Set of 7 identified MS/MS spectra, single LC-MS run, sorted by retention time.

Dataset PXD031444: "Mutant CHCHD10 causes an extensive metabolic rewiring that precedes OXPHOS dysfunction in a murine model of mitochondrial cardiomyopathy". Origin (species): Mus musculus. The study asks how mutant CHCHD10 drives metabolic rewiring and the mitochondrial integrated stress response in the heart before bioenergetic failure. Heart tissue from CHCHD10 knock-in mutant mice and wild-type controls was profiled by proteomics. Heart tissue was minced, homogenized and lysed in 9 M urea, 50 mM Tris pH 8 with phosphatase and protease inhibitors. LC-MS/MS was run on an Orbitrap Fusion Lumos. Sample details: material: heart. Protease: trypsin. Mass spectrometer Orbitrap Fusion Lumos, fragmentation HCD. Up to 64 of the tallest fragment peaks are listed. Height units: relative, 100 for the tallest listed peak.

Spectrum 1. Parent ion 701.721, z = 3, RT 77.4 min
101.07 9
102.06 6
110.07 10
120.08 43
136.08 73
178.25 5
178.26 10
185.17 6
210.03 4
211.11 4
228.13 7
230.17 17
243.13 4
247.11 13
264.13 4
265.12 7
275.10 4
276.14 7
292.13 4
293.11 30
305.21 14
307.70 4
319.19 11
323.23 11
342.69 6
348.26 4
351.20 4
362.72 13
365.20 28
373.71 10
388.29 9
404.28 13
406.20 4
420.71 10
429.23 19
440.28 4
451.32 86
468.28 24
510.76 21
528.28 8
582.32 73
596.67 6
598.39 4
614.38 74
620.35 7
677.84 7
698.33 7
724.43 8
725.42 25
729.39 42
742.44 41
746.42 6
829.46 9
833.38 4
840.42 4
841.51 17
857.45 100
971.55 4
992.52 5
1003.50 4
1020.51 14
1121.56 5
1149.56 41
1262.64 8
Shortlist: {"[+304.2071]-YNFQYELVQYK[+304.2071]": 0.99}
Matched intensity: 74%
Precursor neutral mass: 2102.141 Da
Ion assignments:
101.07 9 immonium Q
102.06 6 immonium E
110.07 10 unassigned
120.08 43 immonium F
136.08 73 immonium Y
178.25 5 unassigned
178.26 10 unassigned
185.17 6 unassigned
210.03 4 unassigned
211.11 4 unassigned
228.13 7 int. VQ
230.17 17 unassigned
243.13 4 int. EL
247.11 13 unassigned
264.13 4 int. QY-CO
265.12 7 int. YE-CO
275.10 4 int. YE-H2O
276.14 7 int. FQ
292.13 4 int. QY
293.11 30 int. YE
305.21 14 intact tag
307.70 4 y2++
319.19 11 unassigned
323.23 11 unassigned
342.69 6 unassigned
348.26 4 unassigned
351.20 4 unassigned
362.72 13 unassigned
365.20 28 unassigned
373.71 10 unassigned
388.29 9 unassigned
404.28 13 unassigned
406.20 4 int. YEL
420.71 10 unassigned
429.23 19 unassigned
440.28 4 a1+
451.32 86 y1+
468.28 24 b1+
510.76 21 unassigned
528.28 8 unassigned
582.32 73 b2+
596.67 6 unassigned
598.39 4 unassigned
614.38 74 y2+
620.35 7 unassigned
677.84 7 unassigned
698.33 7 unassigned
724.43 8 y3-H2O+
725.42 25 y3-NH3+
729.39 42 b3+
742.44 41 y3+
746.42 6 unassigned
829.46 9 a4+
833.38 4 unassigned
840.42 4 b4-NH3+
841.51 17 y4+
857.45 100 b4+
971.55 4 unassigned
992.52 5 a5+
1003.50 4 b5-NH3+
1020.51 14 b5+
1121.56 5 a6+
1149.56 41 b6+
1262.64 8 b7+

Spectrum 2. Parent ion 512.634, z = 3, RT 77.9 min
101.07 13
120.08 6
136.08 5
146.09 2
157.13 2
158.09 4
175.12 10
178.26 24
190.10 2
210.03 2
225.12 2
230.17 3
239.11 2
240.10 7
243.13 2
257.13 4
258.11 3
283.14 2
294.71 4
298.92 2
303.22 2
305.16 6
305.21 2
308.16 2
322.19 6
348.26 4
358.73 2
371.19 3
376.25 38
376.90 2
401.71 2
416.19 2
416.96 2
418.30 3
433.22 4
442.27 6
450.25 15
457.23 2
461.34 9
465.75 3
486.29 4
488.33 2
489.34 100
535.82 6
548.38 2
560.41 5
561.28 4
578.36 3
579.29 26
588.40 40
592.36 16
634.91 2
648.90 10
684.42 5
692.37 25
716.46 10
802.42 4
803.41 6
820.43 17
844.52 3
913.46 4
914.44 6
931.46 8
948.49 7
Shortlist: {"[+304.2071]-ALVQQLEQFR": 0.99}
Matched intensity: 75%
Precursor neutral mass: 1534.880 Da
Ion assignments:
101.07 13 immonium Q
120.08 6 immonium F
136.08 5 unassigned
146.09 2 unassigned
157.13 2 unassigned
158.09 4 y1-NH3+
175.12 10 y1+
178.26 24 unassigned
190.10 2 unassigned
210.03 2 unassigned
225.12 2 int. LE-H2O
230.17 3 unassigned
239.11 2 unassigned
240.10 7 int. EQ-H2O
243.13 2 int. LE
257.13 4 int. QQ
258.11 3 int. EQ
283.14 2 unassigned
294.71 4 unassigned
298.92 2 unassigned
303.22 2 unassigned
305.16 6 y2-NH3+
305.21 2 intact tag
308.16 2 unassigned
322.19 6 y2+
348.26 4 a1+
358.73 2 unassigned
371.19 3 int. QLE
376.25 38 b1+
376.90 2 unassigned
401.71 2 y6-H2O++
416.19 2 unassigned
416.96 2 unassigned
418.30 3 unassigned
433.22 4 y3-NH3+
442.27 6 unassigned
450.25 15 y3+
457.23 2 unassigned
461.34 9 a2+
465.75 3 y7-H2O++
486.29 4 unassigned
488.33 2 unassigned
489.34 100 b2+
535.82 6 unassigned
548.38 2 unassigned
560.41 5 a3+
561.28 4 y4-H2O+
578.36 3 unassigned
579.29 26 y4+
588.40 40 b3+
592.36 16 unassigned
634.91 2 unassigned
648.90 10 unassigned
684.42 5 unassigned
692.37 25 y5+
716.46 10 b4+
802.42 4 y6-H2O+
803.41 6 y6-NH3+
820.43 17 y6+
844.52 3 b5+
913.46 4 unassigned
914.44 6 unassigned
931.46 8 y7-NH3+
948.49 7 y7+

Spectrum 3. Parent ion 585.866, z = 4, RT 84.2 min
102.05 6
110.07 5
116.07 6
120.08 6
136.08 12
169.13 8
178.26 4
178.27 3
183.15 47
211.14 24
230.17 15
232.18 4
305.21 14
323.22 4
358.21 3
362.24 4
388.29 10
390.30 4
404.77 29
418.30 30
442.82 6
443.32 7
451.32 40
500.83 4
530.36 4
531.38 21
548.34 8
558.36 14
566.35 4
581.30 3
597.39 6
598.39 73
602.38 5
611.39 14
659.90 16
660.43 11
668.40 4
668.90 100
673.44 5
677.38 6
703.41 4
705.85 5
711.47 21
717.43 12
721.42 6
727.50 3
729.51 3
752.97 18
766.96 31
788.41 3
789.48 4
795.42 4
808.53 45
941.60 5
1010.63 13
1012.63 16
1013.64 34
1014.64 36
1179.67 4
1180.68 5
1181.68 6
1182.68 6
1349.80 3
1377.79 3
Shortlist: {"[+304.2071]-LLEEK[+304.2071]DPVPLFK[+304.2071]": 0.99}
Matched intensity: 64%
Precursor neutral mass: 2339.435 Da
Ion assignments:
102.05 6 immonium E
110.07 5 unassigned
116.07 6 unassigned
120.08 6 immonium F
136.08 12 unassigned
169.13 8 unassigned
178.26 4 unassigned
178.27 3 unassigned
183.15 47 int. PL-CO
211.14 24 int. PL
230.17 15 unassigned
232.18 4 unassigned
305.21 14 intact tag
323.22 4 unassigned
358.21 3 int. PLF
362.24 4 unassigned
388.29 10 unassigned
390.30 4 a1+
404.77 29 y4++
418.30 30 b1+
442.82 6 unassigned
443.32 7 unassigned
451.32 40 y1+
500.83 4 unassigned
530.36 4 unassigned
531.38 21 b2+
548.34 8 int. K[+304.2071]D
558.36 14 unassigned
566.35 4 unassigned
581.30 3 unassigned
597.39 6 unassigned
598.39 73 y2+
602.38 5 b5-H2O++
611.39 14 b5++
659.90 16 b6-H2O++
660.43 11 b3+
668.40 4 unassigned
668.90 100 b6++
673.44 5 unassigned
677.38 6 int. EK[+304.2071]D
703.41 4 unassigned
705.85 5 unassigned
711.47 21 y3+
717.43 12 b7++
721.42 6 unassigned
727.50 3 unassigned
729.51 3 unassigned
752.97 18 unassigned
766.96 31 b8++
788.41 3 unassigned
789.48 4 unassigned
795.42 4 unassigned
808.53 45 y4+
941.60 5 unassigned
1010.63 13 unassigned
1012.63 16 unassigned
1013.64 34 unassigned
1014.64 36 unassigned
1179.67 4 unassigned
1180.68 5 unassigned
1181.68 6 unassigned
1182.68 6 unassigned
1349.80 3 unassigned
1377.79 3 unassigned

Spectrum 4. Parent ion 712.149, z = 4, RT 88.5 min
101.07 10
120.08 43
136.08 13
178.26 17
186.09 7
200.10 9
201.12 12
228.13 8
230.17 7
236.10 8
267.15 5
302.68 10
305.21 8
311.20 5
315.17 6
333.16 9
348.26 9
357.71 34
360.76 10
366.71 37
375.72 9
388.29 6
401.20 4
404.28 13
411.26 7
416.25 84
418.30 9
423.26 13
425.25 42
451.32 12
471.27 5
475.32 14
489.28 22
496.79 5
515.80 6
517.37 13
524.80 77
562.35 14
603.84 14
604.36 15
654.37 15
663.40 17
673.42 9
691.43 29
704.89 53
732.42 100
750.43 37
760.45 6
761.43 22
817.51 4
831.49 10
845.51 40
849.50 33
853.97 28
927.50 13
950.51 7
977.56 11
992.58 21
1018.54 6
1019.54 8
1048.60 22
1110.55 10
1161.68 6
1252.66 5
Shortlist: {"[+304.2071]-VAEQLFFGQITTGAQDDLRK[+304.2071]": 0.99}
Matched intensity: 38%
Precursor neutral mass: 2844.567 Da
Ion assignments:
101.07 10 immonium Q
120.08 43 immonium F
136.08 13 unassigned
178.26 17 unassigned
186.09 7 unassigned
200.10 9 unassigned
201.12 12 unassigned
228.13 8 unassigned
230.17 7 unassigned
236.10 8 unassigned
267.15 5 unassigned
302.68 10 unassigned
305.21 8 intact tag
311.20 5 unassigned
315.17 6 unassigned
333.16 9 int. FGQ
348.26 9 unassigned
357.71 34 unassigned
360.76 10 y3++
366.71 37 unassigned
375.72 9 unassigned
388.29 6 unassigned
401.20 4 unassigned
404.28 13 b1+
411.26 7 unassigned
416.25 84 unassigned
418.30 9 unassigned
423.26 13 unassigned
425.25 42 unassigned
451.32 12 y1+
471.27 5 unassigned
475.32 14 b2+
489.28 22 unassigned
496.79 5 unassigned
515.80 6 unassigned
517.37 13 unassigned
524.80 77 unassigned
562.35 14 unassigned
603.84 14 y8++
604.36 15 b3+
654.37 15 y9++
663.40 17 unassigned
673.42 9 unassigned
691.43 29 unassigned
704.89 53 y10++
732.42 100 b4+
750.43 37 unassigned
760.45 6 unassigned
761.43 22 y11++
817.51 4 a5+
831.49 10 unassigned
845.51 40 b5+
849.50 33 unassigned
853.97 28 y13++
927.50 13 y14++
950.51 7 unassigned
977.56 11 unassigned
992.58 21 b6+
1018.54 6 unassigned
1019.54 8 unassigned
1048.60 22 unassigned
1110.55 10 unassigned
1161.68 6 unassigned
1252.66 5 unassigned

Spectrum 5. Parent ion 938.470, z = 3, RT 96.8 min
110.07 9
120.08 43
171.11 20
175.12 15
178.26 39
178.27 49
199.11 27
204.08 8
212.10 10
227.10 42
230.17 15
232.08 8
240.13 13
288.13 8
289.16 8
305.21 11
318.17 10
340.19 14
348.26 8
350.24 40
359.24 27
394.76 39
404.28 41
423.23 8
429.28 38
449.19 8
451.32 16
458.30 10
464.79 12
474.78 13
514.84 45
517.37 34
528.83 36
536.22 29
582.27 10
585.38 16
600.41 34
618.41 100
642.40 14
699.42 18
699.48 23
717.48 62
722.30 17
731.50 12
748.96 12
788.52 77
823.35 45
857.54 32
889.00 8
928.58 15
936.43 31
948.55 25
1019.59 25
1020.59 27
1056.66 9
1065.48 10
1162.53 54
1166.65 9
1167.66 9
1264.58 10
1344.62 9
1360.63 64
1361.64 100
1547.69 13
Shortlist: {"[+304.2071]-VLTVAC[+57.0215]AFTGEPTPEITWSC[+57.0215]GGR": 0.99}
Matched intensity: 61%
Precursor neutral mass: 2812.388 Da
Ion assignments:
110.07 9 unassigned
120.08 43 immonium F
171.11 20 int. VA
175.12 15 y1+
178.26 39 unassigned
178.27 49 unassigned
199.11 27 int. PT
204.08 8 int. AC[+57.0215]-CO
212.10 10 unassigned
227.10 42 int. EP
230.17 15 unassigned
232.08 8 int. AC[+57.0215]
240.13 13 unassigned
288.13 8 int. TW
289.16 8 y3+
305.21 11 intact tag
318.17 10 unassigned
340.19 14 int. PEI
348.26 8 unassigned
350.24 40 unassigned
359.24 27 unassigned
394.76 39 unassigned
404.28 41 b1+
423.23 8 unassigned
429.28 38 unassigned
449.19 8 y4+
451.32 16 unassigned
458.30 10 unassigned
464.79 12 unassigned
474.78 13 unassigned
514.84 45 unassigned
517.37 34 b2+
528.83 36 unassigned
536.22 29 y5+
582.27 10 unassigned
585.38 16 unassigned
600.41 34 b3-H2O+
618.41 100 b3+
642.40 14 unassigned
699.42 18 unassigned
699.48 23 unassigned
717.48 62 b4+
722.30 17 y6+
731.50 12 unassigned
748.96 12 unassigned
788.52 77 b5+
823.35 45 y7+
857.54 32 unassigned
889.00 8 unassigned
928.58 15 unassigned
936.43 31 y8+
948.55 25 b6+
1019.59 25 b7+
1020.59 27 b7+ M+1
1056.66 9 unassigned
1065.48 10 y9+
1162.53 54 y10+
1166.65 9 b8+
1167.66 9 b8+ M+1
1264.58 10 unassigned
1344.62 9 unassigned
1360.63 64 y12+
1361.64 100 y12+ M+1
1547.69 13 unassigned

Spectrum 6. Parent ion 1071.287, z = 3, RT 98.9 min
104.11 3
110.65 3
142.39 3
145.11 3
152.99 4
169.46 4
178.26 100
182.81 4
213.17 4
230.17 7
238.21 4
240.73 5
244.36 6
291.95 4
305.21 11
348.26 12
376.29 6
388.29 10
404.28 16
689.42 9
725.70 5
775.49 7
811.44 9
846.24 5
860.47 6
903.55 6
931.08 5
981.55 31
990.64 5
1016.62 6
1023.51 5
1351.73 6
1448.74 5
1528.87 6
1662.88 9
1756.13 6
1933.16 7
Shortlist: {"[+304.2071]-VLGDTLLTK[+304.2071]PVDIAADGLPSPNQLR": 0.90}
Matched intensity: 37%
Precursor neutral mass: 3210.839 Da
Ion assignments:
104.11 3 unassigned
110.65 3 unassigned
142.39 3 unassigned
145.11 3 unassigned
152.99 4 unassigned
169.46 4 unassigned
178.26 100 unassigned
182.81 4 unassigned
213.17 4 unassigned
230.17 7 unassigned
238.21 4 unassigned
240.73 5 unassigned
244.36 6 unassigned
291.95 4 unassigned
305.21 11 intact tag
348.26 12 unassigned
376.29 6 a1+
388.29 10 unassigned
404.28 16 b1+
689.42 9 b4+
725.70 5 unassigned
775.49 7 b9++
811.44 9 y7+
846.24 5 unassigned
860.47 6 unassigned
903.55 6 b6+
931.08 5 b12++
981.55 31 y9+
990.64 5 unassigned
1016.62 6 b7+
1023.51 5 unassigned
1351.73 6 y13+
1448.74 5 y14-H2O+
1528.87 6 unassigned
1662.88 9 y16+
1756.13 6 unassigned
1933.16 7 unassigned

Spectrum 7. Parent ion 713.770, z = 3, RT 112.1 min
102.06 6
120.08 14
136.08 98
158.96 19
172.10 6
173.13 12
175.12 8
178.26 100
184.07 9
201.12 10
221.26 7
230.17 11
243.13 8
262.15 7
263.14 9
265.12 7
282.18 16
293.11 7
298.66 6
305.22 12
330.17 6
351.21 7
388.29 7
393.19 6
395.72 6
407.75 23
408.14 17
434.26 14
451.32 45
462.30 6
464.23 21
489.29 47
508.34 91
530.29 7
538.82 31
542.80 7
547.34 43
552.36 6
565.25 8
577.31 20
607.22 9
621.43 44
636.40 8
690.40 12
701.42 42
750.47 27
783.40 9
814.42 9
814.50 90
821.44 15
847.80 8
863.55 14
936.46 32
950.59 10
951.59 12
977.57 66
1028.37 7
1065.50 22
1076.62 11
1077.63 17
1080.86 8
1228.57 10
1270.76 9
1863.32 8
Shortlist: {"[+304.2071]-EIPGIYVLSLEIGK[+304.2071]": 0.99}
Matched intensity: 52%
Precursor neutral mass: 2138.288 Da
Ion assignments:
102.06 6 immonium E
120.08 14 unassigned
136.08 98 immonium Y
158.96 19 unassigned
172.10 6 unassigned
173.13 12 int. LS-CO
175.12 8 unassigned
178.26 100 unassigned
184.07 9 unassigned
201.12 10 int. LS
221.26 7 unassigned
230.17 11 unassigned
243.13 8 int. LE
262.15 7 unassigned
263.14 9 int. YV
265.12 7 unassigned
282.18 16 unassigned
293.11 7 unassigned
298.66 6 unassigned
305.22 12 intact tag
330.17 6 int. SLE
351.21 7 unassigned
388.29 7 unassigned
393.19 6 unassigned
395.72 6 unassigned
407.75 23 unassigned
408.14 17 unassigned
434.26 14 b1+
451.32 45 y1+
462.30 6 unassigned
464.23 21 unassigned
489.29 47 unassigned
508.34 91 y2+
530.29 7 unassigned
538.82 31 unassigned
542.80 7 unassigned
547.34 43 b2+
552.36 6 unassigned
565.25 8 unassigned
577.31 20 unassigned
607.22 9 unassigned
621.43 44 y3+
636.40 8 unassigned
690.40 12 unassigned
701.42 42 b4+
750.47 27 y4+
783.40 9 unassigned
814.42 9 unassigned
814.50 90 b5+
821.44 15 unassigned
847.80 8 unassigned
863.55 14 y5+
936.46 32 unassigned
950.59 10 y6+
951.59 12 y6+ M+1
977.57 66 b6+
1028.37 7 unassigned
1065.50 22 unassigned
1076.62 11 b7+
1077.63 17 unassigned
1080.86 8 unassigned
1228.57 10 unassigned
1270.76 9 unassigned
1863.32 8 unassigned